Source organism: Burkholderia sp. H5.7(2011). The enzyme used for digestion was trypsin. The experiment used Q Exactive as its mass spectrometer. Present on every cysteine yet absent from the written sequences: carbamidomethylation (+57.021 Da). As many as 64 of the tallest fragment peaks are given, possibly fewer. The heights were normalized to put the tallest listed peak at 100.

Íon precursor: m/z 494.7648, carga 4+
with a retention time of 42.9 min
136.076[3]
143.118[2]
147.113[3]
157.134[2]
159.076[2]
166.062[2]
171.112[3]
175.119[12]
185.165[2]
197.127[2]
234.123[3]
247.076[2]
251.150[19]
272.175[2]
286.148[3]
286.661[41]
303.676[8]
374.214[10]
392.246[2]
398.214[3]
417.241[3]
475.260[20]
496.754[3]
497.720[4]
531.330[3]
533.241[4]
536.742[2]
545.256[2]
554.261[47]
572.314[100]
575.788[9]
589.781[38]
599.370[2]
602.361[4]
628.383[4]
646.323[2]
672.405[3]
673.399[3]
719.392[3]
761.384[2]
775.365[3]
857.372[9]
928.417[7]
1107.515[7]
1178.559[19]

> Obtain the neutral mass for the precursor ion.
M = (m/z − 1.00728) × 4 = 1975.030 Da.

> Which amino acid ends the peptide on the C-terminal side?
R, that is, arginine.

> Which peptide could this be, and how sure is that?
LHFLHATGDDALIPTAQR 99%

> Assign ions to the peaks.
572.314: y5, 554.261: b10^2, 286.661: y5^2, 589.781: b11^2, 475.260: y4, 1178.559: b11, 251.150: b2, 175.119: y1, 374.214: y3, 1107.515: b10, 398.214: b3, 286.148: y2-NH3, 496.754: b9^2, 719.392: b6, 545.256: b10-H2O^2, 646.323: b12^2, 159.076: int. TG

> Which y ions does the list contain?
y1, y3, y4 and y5.

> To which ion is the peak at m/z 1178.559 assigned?
For m/z 1178.559, the assignment is b11: the first 11 residues (LHFLHATGDDA), charge 1+.

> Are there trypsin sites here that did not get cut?
There are none.